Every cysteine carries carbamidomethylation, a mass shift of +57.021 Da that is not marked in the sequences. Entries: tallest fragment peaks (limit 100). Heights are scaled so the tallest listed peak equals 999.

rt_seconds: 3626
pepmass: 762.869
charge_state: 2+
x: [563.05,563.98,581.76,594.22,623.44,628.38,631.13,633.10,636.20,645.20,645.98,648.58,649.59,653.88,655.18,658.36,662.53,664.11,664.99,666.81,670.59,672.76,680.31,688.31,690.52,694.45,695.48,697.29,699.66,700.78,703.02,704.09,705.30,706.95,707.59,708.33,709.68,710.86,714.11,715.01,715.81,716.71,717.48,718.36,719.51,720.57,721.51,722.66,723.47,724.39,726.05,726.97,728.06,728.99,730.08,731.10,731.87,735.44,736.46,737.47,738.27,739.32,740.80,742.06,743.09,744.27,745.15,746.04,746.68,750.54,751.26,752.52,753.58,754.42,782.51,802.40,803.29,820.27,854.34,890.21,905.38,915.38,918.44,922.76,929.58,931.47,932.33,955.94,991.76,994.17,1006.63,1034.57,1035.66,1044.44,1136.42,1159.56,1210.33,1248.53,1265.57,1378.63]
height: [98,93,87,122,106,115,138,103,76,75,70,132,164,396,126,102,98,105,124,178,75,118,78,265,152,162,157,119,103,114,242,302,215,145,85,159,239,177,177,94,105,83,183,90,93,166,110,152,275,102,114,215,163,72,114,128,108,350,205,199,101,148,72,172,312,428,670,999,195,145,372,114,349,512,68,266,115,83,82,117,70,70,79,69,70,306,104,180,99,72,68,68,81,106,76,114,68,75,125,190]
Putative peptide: AFFDLENGNQELK
How sure: very strong
Modified residues: none | Molecular formula: C68H101N17O23 | Monoisotopic mass: 1523.7256 Da | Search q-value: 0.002 | Specificity: one end was not made by the enzyme | Order not shown by the fragments: A1-F2, G8-Q10
Assigned peaks: {"594.22": "b5", "653.88": "y11++", "688.31": "y6", "753.58": "p-H2O++", "802.40": "y7", "803.29": "y7 isotope", "931.47": "y8", "932.33": "y8 isotope", "1044.44": "y9", "1136.42": "b10", "1159.56": "y10", "1248.53": "b11-NH3", "1265.57": "b11", "1378.63": "b12"}

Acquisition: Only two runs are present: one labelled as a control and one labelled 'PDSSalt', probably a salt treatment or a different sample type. Digest: trypsin. The peptide ions were fragmented by CID. Fragment masses are of low resolution, good to about 0.5 m/z.